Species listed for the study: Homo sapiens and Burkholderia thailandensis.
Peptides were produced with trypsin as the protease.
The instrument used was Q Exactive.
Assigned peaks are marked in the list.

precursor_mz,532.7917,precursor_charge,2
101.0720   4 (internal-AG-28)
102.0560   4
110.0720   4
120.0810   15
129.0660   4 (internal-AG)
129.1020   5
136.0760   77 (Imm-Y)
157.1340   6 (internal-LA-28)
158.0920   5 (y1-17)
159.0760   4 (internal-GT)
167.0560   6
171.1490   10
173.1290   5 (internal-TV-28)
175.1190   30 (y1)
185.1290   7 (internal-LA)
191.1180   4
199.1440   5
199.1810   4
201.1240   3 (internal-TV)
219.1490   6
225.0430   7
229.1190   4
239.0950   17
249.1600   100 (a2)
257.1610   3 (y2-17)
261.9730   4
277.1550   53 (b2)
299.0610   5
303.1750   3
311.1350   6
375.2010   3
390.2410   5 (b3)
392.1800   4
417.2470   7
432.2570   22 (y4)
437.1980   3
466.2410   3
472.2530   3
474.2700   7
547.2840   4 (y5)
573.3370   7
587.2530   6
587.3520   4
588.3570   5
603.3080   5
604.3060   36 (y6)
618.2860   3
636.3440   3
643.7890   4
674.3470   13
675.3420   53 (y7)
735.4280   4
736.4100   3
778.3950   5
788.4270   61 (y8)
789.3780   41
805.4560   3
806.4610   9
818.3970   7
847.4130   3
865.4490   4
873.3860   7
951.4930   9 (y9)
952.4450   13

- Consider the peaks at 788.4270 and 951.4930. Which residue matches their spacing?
  Delta = 163.0660; match: tyrosine (Y) (residue mass 163.0633).

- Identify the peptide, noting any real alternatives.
  #1 LYLAGDGTVR (confident)

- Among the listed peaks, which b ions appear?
  b2 and b3.

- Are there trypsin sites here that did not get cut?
  There are none.

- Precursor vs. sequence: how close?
  The error is +2.5 ppm, given a calculated m/z of 532.7904.

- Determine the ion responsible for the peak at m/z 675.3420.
  The ion y7 gives the peak at m/z 675.3420; it corresponds to the last 7 residues (AGDGTVR), charge 1+.